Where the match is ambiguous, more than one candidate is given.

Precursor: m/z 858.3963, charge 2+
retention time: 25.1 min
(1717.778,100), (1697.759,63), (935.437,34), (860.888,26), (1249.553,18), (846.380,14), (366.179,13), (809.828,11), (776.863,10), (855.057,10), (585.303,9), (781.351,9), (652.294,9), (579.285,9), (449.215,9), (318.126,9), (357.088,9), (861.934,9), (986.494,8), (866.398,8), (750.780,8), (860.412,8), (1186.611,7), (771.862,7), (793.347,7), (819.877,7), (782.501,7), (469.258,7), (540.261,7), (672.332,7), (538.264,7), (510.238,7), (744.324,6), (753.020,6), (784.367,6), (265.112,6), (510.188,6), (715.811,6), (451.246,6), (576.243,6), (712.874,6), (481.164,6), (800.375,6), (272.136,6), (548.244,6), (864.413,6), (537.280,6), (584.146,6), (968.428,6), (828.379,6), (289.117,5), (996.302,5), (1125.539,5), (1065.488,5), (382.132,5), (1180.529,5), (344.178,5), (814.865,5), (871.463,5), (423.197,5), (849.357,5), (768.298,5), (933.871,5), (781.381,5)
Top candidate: LDHTANEPMGAEFQR
Confidence: almost certain
Modifications: none | Formula: C72H110N22O25S | Calculated mass: 1714.7733 Da | Precursor error: +2.8 ppm | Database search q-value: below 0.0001 | Protein's organism: Caulobacter vibrioides | Neutral mass: 1714.778 Da
Fragment annotation: b(3)+ (366.179), b(4)-H2O+ (449.215), b(5)+ (538.264), y(4)+ (579.285), b(6)+ (652.294), y(13)++ (744.324), b(7)+ (781.351), y(14)-NH3++ (793.347), y(8)+ (935.437), y(11)+ (1249.553)

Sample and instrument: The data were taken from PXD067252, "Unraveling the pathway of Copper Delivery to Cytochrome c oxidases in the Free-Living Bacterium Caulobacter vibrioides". The origin of the sample is Caulobacter vibrioides NA1000. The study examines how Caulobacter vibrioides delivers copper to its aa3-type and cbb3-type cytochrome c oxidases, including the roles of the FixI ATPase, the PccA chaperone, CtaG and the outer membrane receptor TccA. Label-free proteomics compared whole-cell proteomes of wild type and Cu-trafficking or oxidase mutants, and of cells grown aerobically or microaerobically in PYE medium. Experimental condition: strain: NA1000; material: whole cells. The peptides come from proteins digested with trypsin. The data come from timsTOF Pro.